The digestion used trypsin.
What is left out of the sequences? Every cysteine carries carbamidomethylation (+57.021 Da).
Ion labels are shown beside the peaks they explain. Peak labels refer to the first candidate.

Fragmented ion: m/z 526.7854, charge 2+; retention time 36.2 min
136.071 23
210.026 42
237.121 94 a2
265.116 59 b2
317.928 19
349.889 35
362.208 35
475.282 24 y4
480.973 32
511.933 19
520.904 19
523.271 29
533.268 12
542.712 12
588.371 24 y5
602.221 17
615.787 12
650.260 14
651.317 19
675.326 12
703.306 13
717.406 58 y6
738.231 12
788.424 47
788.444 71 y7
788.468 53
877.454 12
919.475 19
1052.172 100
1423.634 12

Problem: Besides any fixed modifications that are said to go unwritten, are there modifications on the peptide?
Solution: No, none to report.

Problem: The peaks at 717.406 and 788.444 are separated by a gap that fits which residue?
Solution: Peak-to-peak difference 71.038; matches alanine (A), residue mass 71.037.

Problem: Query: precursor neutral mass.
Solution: Take the m/z, subtract 1.00728, multiply what remains by 2, and you get 1051.556 Da.

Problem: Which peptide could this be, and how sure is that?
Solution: TYAELLNTK
How sure: 0.99
Alternatives: n/a

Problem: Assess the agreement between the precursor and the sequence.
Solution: With a calculated m/z of 526.7848, the error comes to +1.2 ppm.

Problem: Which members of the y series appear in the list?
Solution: y4, y5, y6 and y7.